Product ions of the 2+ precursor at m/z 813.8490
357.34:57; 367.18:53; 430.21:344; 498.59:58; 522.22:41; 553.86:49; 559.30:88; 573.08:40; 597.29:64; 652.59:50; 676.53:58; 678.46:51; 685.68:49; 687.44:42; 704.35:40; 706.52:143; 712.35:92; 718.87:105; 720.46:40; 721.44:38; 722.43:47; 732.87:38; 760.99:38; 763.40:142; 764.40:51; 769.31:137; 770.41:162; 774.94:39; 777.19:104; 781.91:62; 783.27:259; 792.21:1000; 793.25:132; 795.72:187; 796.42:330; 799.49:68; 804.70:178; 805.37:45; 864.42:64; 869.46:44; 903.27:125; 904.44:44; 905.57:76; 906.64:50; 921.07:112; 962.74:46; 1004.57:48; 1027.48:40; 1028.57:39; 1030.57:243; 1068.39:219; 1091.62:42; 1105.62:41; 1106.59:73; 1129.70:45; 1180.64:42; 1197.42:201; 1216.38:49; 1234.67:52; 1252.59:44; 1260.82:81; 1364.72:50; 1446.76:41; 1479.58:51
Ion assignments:
430.21 y4
559.30 y5 +E
706.52 y6 +F
777.19 y7 +A
864.42 y8 +S
718.87 y13 2+
763.40 b6
1068.39 b9 +SAF
1197.42 b10 +E
903.27 b8-H2O
804.70 parent-H2O 2+
764.40 b6 M+1
Best match: (carb)-FAEENESAFEPGEK, strong, 85% / anything else, very weak, 15%
Monoisotopic mass: 1625.6845 Da; Precursor mass error: -0.7 ppm; Bonds covered: 6 of 13; Source protein: RsbT co-antagonist protein RsbRB (rsbRB, O34860); Species: Bacillus subtilis; Observed mass: 1625.683 Da

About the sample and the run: The sample material stems from Bacillus subtilis subsp. subtilis str. 168. Conditions of this sample: strain: 168 trp+; material: cells; extract: Lys-C digest; method: LTQ Orbitrap Elite, CID. The technique used to fragment the peptides was CID. Fragment masses are of low resolution, good to about 0.5 m/z.